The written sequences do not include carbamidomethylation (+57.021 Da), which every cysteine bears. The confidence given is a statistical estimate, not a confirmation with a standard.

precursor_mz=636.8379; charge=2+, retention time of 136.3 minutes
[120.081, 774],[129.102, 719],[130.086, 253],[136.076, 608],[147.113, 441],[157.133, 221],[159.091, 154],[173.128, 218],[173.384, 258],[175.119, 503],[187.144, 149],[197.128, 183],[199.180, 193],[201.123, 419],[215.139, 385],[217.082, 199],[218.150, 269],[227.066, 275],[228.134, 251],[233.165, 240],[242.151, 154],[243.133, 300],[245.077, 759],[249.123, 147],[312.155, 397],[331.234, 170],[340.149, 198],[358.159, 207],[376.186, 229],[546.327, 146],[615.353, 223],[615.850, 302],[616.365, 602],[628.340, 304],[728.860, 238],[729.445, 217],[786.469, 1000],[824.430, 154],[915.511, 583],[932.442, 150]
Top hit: EDIEGLADVIAK - 0.99
Modified residues: none
Calculated mass: 1271.6609 Da
Residues the ladder does not order: E1-D2, A7-V9
Fragment annotation: 786.469 is y8, 245.077 is b2, 129.102 is y1-H2O, 616.365 is y6, 915.511 is y9, 147.113 is y1, 201.123 is y2-NH3, 215.139 is internal IE-CO, 243.133 is internal IE, 227.066 is b2-H2O, 218.150 is y2, 130.086 is y1-NH3, 729.445 is y7, 358.159 is b3, 217.082 is a2, 340.149 is b3-H2O, 331.234 is y3, 242.151 is internal GLA

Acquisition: Sample conditions: organism: human gut microbiota; material: fecal microbes (stool). Proteolysis was carried out with trypsin. Mass spectrometer: Orbitrap Fusion. Fragmentation method: HCD.